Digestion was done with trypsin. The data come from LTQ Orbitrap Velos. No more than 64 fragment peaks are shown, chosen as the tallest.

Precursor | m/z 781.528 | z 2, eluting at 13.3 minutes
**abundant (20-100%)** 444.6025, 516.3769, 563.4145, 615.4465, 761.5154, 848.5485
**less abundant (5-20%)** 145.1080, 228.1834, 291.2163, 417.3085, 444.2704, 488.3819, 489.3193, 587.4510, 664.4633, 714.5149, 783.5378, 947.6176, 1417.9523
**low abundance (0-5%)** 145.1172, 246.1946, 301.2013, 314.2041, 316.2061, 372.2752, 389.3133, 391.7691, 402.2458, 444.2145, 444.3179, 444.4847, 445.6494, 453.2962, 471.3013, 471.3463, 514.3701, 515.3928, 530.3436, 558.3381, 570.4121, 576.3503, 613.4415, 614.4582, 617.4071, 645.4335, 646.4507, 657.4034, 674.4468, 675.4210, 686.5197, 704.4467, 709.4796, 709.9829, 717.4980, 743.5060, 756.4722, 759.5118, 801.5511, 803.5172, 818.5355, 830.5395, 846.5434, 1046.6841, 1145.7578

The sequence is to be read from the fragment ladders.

The 2+ precursor at m/z 781.528 corresponds to a neutral mass of 1561.041 Da.

y ions: C-terminus first, starting mass water plus a proton (19.018):
y1 291.2163: +272.1985 = K(+144.10)
y2 563.4145: +272.1982 = K(+144.10)
y3 664.4633: +101.0488 = T
y4 761.5154: +97.0521 = P
y5 848.5485: +87.0331 = S
y6 947.6176: +99.0691 = V
y7 1046.6841: +99.0665 = V
y8 1145.7578: +99.0737 = V
Last y ion to MH+: 416.29 = K(+144.10) with the terminal +144.10

Reading the b ions from the N-terminus, with a proton (1.007) as the start:
b1 417.3085: +416.3012 = K(+144.10) with the terminal +144.10
b2 516.3769: +99.0684 = V
b3 615.4465: +99.0696 = V
b4 714.5149: +99.0684 = V
b5 801.5511: +87.0362 = S

Matched peptide: [iTRAQ4plex]-K[iTRAQ4plex]VVVSPTK[iTRAQ4plex]K[iTRAQ4plex]. Calculated mass: 1561.041 Da.

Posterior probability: 0.99
Assignments: 291.2163: y1, 563.4145: y2, 664.4633: y3, 761.5154: y4, 848.5485: y5, 947.6176: y6, 1046.6841: y7, 1145.7578: y8, 417.3085: b1, 516.3769: b2, 615.4465: b3, 714.5149: b4, 801.5511: b5, 646.4507: y3-H2O, 743.5060: y4-H2O, 830.5395: y5-H2O, 783.5378: b5-H2O, 389.3133: a1, 488.3819: a2, 587.4510: a3, 686.5197: a4, 453.2962: internal PTK[iTRAQ4plex]-H2O, 471.3013: internal PTK[iTRAQ4plex], 558.3381: internal SPTK[iTRAQ4plex], 145.1080: intact tag